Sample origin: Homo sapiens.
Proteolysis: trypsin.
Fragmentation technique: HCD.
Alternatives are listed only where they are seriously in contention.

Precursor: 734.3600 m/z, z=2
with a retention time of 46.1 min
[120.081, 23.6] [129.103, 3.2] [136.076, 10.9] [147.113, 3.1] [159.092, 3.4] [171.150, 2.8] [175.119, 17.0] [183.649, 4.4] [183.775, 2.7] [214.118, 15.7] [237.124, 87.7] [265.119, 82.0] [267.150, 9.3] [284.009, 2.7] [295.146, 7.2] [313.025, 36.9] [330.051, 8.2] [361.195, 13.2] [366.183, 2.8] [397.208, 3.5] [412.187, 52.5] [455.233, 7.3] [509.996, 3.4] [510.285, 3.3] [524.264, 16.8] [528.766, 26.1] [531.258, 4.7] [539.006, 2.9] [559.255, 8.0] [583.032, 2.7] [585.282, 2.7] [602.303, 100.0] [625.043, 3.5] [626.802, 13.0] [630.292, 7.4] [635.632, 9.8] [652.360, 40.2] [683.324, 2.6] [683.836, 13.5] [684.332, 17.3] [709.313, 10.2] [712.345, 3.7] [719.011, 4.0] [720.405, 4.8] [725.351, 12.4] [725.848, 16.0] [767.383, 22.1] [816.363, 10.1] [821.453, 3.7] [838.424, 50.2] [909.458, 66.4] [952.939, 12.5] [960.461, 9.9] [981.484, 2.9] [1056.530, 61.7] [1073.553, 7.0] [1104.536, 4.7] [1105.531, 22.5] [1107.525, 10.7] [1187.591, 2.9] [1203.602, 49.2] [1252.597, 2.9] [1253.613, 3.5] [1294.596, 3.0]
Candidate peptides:
  TYFFAADKYWR: high
Backbone bonds with an ion: 10 of 10 | Protein: Stromelysin-2 (MMP10, P09238) | Location: 399-409 | Organism: Homo sapiens
Explained peaks:
m/z 175.119: y1
m/z 361.195: y2
m/z 524.264: y3
m/z 652.360: y4
m/z 767.383: y5
m/z 838.424: y6
m/z 909.458: y7
m/z 455.233: y7++
m/z 1056.530: y8
m/z 528.766: y8++
m/z 1203.602: y9
m/z 602.303: y9++
m/z 683.836: y10++
m/z 265.119: b2
m/z 412.187: b3
m/z 559.255: b4
m/z 630.292: b5
m/z 816.363: b7
m/z 1107.525: b9
m/z 683.324: b6-H2O
m/z 237.124: a2
m/z 531.258: a4
m/z 725.351: prec-H2O++
m/z 725.848: prec-NH3++
m/z 267.150: FF-CO internal
m/z 295.146: FF internal
m/z 366.183: FFA internal
m/z 120.081: imm F
m/z 136.076: imm Y
m/z 159.092: imm W
m/z 684.332: y10++ iso1